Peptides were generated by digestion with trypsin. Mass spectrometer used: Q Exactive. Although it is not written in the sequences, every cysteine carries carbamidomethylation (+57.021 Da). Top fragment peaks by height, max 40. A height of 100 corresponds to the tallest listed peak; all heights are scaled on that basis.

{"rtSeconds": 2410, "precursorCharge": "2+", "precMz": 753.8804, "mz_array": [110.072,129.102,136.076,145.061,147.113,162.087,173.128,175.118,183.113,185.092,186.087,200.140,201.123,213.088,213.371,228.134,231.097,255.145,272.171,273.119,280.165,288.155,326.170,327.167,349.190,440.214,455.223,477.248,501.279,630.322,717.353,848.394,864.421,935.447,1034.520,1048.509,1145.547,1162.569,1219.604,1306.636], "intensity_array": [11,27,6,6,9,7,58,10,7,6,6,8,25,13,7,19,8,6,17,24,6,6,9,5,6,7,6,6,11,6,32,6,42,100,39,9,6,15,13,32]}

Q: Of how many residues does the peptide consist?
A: 14 residues.

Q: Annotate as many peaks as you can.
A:
* 175.118 = y1+
* 272.171 = y2+
* 501.279 = y4+
* 630.322 = y5+
* 717.353 = y6+
* 864.421 = y7+
* 935.447 = y8+
* 1034.520 = y9+
* 1162.569 = y10+
* 1219.604 = y11+
* 1306.636 = y12+
* 201.123 = b2+
* 288.155 = b3+
* 255.145 = y2-NH3+
* 1145.547 = y10-NH3+
* 183.113 = b2-H2O+
* 327.167 = b4-H2O+
* 455.223 = b5-H2O+
* 173.128 = a2+
* 145.061 = internal SG
* 186.087 = internal GQ
* 200.140 = internal QV-CO
* 228.134 = internal QV
* 273.119 = internal SGQ

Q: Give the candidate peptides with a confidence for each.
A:
* TVSGQVAFSETQPR, 99%
Further peaks fit a co-eluting peptide: ETINISNEQQMAK, 2+, precursor 753.37. Ions: y1+ 147.113, b2+ 231.097, y3+ 349.190, y4+ 477.248, y7+ 848.394, y9+ 1048.509